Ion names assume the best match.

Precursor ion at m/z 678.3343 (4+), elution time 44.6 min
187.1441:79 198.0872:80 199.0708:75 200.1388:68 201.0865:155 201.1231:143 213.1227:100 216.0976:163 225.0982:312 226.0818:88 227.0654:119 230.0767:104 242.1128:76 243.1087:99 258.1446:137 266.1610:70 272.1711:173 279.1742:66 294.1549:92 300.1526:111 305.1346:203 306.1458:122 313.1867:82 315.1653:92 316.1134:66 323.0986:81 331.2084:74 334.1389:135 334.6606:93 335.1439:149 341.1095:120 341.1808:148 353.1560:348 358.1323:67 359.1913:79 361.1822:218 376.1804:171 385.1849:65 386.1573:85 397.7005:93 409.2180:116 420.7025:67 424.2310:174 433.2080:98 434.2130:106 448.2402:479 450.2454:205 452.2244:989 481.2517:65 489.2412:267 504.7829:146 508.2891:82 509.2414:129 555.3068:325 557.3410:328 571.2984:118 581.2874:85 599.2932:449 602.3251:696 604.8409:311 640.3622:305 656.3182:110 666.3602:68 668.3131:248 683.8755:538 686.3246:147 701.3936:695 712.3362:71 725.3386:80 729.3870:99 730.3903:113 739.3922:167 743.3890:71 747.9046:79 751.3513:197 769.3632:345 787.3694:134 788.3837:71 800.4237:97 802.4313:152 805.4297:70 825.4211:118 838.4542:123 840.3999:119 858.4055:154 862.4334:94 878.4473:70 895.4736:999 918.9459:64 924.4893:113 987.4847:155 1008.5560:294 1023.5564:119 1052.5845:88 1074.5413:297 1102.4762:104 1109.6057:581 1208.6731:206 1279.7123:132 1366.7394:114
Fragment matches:
- y3, 361.1822
- y4, 489.2412
- y5, 602.3251
- y6, 701.3936
- y7, 895.4736
- y7 2+, 448.2402
- y8, 1008.5560
- y8 2+, 504.7829
- y9, 1109.6057
- y9 2+, 555.3068
- y10, 1208.6731
- y10 2+, 604.8409
- y11, 1279.7123
- y11 2+, 640.3622
- y12, 1366.7394
- y12 2+, 683.8755
- y13 2+, 747.9046
- y15 2+, 862.4334
- b2, 225.0982
- b3, 353.1560
- b4, 452.2244
- b5, 599.2932
- b5 2+, 300.1526
- b6, 686.3246
- b7, 787.3694
- b8, 858.4055
- b10, 1102.4762
- y7-NH3, 878.4473
- y13-NH3 2+, 739.3922
- b3-H2O, 335.1439
- b4-H2O, 434.2130
- b5-H2O, 581.2874
- b6-H2O, 668.3131
- b6-H2O 2+, 334.6606
- b7-H2O, 769.3632
- b7-H2O 2+, 385.1849
- b8-H2O, 840.3999
- b8-H2O 2+, 420.7025
- a4, 424.2310
- a5, 571.2984
- internal SQ-H2O, 198.0872
- internal AE, 201.0865
- internal VT, 201.1231
- internal SQ, 216.0976
- internal DN, 230.0767
- internal NQ, 243.1087
- internal SAV, 258.1446
- internal H[Carbamidomethyl]V-CO, 266.1610
- internal H[Carbamidomethyl]V, 294.1549
- internal SQV, 315.1653
- internal AED, 316.1134
- internal DNQ, 358.1323
- internal SAVT, 359.1913
- internal TIH[Carbamidomethyl], 409.2180
- internal VTIH[Carbamidomethyl], 508.2891
Putative IDs: {"HSQVFSTAEDNQSAVTIH[Carbamidomethyl]VLQGER": "high, 90%"}
Chemical formula: C114H180N36O41
Monoisotopic mass: 2709.3107 Da
Mass error: -0.9 ppm
Matched intensity: 71%
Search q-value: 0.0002
Protein's organism: Escherichia coli

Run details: The biological material was derived from Escherichia coli. Proteolysis was carried out with trypsin. Recorded with HCD fragmentation (instrument: Q Exactive).